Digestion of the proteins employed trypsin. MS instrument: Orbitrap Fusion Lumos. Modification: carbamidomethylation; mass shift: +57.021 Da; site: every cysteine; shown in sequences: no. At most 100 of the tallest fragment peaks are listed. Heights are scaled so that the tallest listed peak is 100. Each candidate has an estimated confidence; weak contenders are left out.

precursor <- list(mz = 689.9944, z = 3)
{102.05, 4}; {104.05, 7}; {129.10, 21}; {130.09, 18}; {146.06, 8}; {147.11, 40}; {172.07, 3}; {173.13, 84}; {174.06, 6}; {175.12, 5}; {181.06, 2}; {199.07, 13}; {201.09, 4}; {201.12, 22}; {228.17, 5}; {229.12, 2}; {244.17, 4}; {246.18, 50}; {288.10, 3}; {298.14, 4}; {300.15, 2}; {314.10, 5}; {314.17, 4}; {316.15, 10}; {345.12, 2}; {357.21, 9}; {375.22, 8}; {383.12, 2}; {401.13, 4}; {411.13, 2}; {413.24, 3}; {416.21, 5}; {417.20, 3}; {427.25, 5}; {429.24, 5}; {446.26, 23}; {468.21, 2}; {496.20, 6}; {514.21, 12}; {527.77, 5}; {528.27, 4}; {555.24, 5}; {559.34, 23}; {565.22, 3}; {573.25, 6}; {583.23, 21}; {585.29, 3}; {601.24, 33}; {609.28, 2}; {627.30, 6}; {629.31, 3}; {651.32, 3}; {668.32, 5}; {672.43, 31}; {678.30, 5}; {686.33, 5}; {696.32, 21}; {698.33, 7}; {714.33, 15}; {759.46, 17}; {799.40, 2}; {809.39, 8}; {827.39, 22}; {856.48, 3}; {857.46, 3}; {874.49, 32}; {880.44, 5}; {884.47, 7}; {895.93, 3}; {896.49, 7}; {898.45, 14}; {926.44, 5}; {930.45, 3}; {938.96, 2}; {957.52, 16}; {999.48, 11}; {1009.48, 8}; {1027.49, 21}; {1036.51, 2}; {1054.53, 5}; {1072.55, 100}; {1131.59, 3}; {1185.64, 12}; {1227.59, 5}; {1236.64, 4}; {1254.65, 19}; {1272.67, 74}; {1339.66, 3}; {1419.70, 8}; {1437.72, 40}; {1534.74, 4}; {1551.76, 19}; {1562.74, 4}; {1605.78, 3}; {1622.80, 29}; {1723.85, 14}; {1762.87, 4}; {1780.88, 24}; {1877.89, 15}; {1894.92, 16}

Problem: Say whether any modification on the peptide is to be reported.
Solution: Yes, it is modified: acetylation on the N-terminus.

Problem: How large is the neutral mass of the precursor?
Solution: That works out to 2066.961 Da: (m/z − 1.00728) × 3.

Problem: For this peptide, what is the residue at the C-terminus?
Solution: R (arginine).

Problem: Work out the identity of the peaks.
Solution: 175.12 y(1)+ +R, 585.29 y(4)+ +HCL, 999.48 y(7)+ +REE, 1227.59 y(9)+ +LD, 1437.72 y(11)+ +PL, 1551.76 y(12)+ +N, 1622.80 y(13)+ +A, 1723.85 y(14)+ +T, 1780.88 y(15)+ +G, 1894.92 y(16)+ +N, 174.06 b(1)+ +(+42.01)-M, 288.10 b(2)+ +N, 345.12 b(3)+ +G, 696.32 y(5)-H2O+, 1534.74 y(12)-NH3+, 1605.78 y(13)-NH3+, 1762.87 y(15)-H2O+, 1877.89 y(16)-NH3+, 938.96 y(16)-H2O++, 146.06 a(1)+, 102.05 immonium E, 104.05 immonium M

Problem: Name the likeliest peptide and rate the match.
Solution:
1. (+42.01)-MNGTANPLLDREEHCLR	very strong

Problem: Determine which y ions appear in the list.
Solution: y1, y4, y7, y9, y11, y12, y13, y14, y15 and y16.

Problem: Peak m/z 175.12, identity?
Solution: m/z 175.12: y(1)+, the last residue (R), charge 1+.

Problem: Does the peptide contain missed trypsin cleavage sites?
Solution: The peptide has 1, after R11.

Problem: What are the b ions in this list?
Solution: b1, b2 and b3.